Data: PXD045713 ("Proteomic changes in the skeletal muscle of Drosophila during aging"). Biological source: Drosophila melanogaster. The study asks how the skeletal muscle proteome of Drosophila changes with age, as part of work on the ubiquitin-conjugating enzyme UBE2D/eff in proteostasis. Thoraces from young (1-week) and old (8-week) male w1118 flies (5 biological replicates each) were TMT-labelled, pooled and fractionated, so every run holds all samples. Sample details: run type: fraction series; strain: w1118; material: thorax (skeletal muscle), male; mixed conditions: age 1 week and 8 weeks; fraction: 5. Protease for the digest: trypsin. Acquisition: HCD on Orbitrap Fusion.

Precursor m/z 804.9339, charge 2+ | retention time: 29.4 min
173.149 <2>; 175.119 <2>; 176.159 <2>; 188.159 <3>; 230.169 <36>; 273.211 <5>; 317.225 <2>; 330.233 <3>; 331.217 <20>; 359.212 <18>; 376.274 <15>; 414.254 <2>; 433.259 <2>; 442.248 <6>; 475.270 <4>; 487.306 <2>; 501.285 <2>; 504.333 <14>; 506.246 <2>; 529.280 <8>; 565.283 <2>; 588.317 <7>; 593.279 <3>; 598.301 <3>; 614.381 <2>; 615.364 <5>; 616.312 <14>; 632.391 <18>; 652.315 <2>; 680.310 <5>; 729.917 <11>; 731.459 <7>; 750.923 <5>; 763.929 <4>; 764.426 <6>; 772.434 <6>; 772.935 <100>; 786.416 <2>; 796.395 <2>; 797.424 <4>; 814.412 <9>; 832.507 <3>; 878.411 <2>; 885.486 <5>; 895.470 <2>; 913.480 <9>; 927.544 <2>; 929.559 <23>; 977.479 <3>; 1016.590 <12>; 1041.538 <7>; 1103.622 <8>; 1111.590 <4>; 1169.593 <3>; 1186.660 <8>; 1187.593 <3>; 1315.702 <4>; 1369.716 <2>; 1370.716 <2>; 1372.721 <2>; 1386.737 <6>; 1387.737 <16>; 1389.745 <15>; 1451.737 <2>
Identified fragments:
m/z 230.169: intact tag
m/z 331.217: a1
m/z 359.212: b1
m/z 376.274: y1
m/z 442.248: b2-CH4SO
m/z 487.306: y2-NH3
m/z 504.333: y2
m/z 506.246: b2
m/z 529.280: b3-CH4SO
m/z 565.283: a3
m/z 593.279: b3
m/z 614.381: y3-H2O
m/z 615.364: y3-NH3
m/z 616.312: b4-CH4SO
m/z 632.391: y3
m/z 652.315: a4
m/z 680.310: b4
m/z 731.459: y4
m/z 772.935: precursor-CH4SO²⁺
m/z 814.412: b6-CH4SO
m/z 832.507: y5
m/z 878.411: b6
m/z 913.480: b7-CH4SO
m/z 929.559: y6
m/z 977.479: b7
m/z 1016.590: y7
m/z 1041.538: b8-CH4SO
m/z 1103.622: y8
m/z 1169.593: b9-CH4SO
m/z 1186.660: y9-CH4SO
Best candidate: (+229.16)-EM(+15.99)SSPTVQQK(+229.16)
Certainty: 0.99
Modifications: a TMT 6/10/11-plex tag on the N-terminus, oxidation on M2 and a TMT 6/10/11-plex tag on K10
Cleavages seen: 9 of 9
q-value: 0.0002
Order not shown by the fragments: none